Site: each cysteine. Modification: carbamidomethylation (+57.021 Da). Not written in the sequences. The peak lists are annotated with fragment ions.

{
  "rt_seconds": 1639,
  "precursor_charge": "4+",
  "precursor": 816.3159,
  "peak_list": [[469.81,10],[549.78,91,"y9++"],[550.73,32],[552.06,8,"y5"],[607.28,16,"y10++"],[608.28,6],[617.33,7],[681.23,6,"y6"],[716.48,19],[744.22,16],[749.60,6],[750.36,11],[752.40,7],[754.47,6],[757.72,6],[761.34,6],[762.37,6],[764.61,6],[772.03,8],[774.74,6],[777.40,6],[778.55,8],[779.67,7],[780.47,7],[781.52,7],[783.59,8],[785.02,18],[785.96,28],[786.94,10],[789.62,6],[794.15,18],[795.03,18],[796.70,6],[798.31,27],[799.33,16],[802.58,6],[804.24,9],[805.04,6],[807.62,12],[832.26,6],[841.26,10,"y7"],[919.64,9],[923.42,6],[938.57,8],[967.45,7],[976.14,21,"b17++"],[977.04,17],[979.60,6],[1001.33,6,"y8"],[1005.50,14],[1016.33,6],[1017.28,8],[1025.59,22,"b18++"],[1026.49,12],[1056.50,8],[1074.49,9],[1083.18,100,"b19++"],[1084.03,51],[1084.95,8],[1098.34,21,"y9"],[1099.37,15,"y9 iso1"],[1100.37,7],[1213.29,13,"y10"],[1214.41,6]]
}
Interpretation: LVDPGEECDCGTAKECEVDPCCEGSTCK (0.90)
Error: +0.3 ppm; Matched intensity: 37%; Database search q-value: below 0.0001; Protein match: Disintegrin and metalloproteinase domain-containing protein 9 (Adam9, Q61072); Residues: 421-448; Protein's organism: Mus musculus; Observed mass: 3261.234 Da; Residues the ladder does not order: L1-E17, G24-K28

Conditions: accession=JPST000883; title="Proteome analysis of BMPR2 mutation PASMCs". Sample source (organism): Mus musculus. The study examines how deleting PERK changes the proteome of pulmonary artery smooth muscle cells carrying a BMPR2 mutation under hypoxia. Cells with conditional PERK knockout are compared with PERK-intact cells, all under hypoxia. Experimental condition: material: pulmonary artery smooth muscle cells; treatment: hypoxia. The digestion used trypsin. Acquired on Orbitrap Fusion ETD. The fragment scans are low resolution (about ±0.5 m/z).